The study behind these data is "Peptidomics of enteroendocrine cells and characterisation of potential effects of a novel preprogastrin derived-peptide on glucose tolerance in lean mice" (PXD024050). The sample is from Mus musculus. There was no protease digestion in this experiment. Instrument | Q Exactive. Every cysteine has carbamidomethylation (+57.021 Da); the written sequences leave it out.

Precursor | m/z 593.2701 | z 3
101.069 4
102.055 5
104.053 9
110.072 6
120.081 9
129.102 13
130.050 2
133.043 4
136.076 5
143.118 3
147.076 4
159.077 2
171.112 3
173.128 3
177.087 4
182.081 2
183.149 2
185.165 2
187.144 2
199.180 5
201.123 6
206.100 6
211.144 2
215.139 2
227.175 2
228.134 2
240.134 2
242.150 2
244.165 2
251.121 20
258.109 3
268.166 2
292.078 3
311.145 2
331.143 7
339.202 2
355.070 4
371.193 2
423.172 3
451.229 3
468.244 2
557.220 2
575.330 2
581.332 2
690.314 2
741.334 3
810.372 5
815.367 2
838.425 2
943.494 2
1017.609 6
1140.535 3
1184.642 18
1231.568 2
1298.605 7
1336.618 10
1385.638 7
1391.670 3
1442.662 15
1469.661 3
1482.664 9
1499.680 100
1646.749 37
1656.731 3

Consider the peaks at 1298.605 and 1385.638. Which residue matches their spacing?
Spacing 87.033 -> serine (S), residue mass 87.032.

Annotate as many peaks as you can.
y(1): 182.08
y(7): 810.37
y(10): 1140.54
y(12): 1298.61
y(13): 1385.64
y(14): 1442.66
y(15): 1499.68
y(16): 1646.75
y(15)-NH3: 1482.66
y(15)-H2O++: 741.33
y(16)-NH3++: 815.37
a(2): 251.12
int. GT: 159.08
imm M: 104.05
imm F: 120.08
imm Y: 136.08

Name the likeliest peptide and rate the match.
MFGGSGTSSRPSSNRSY
Reliability: 0.99

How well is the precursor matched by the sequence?
Calculation gives m/z 593.2689, hence an error of +2.0 ppm.

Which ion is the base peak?
Assignment for m/z 1499.680: y(15), i.e. the last 15 residues (GGSGTSSRPSSNRSY), charge 1+.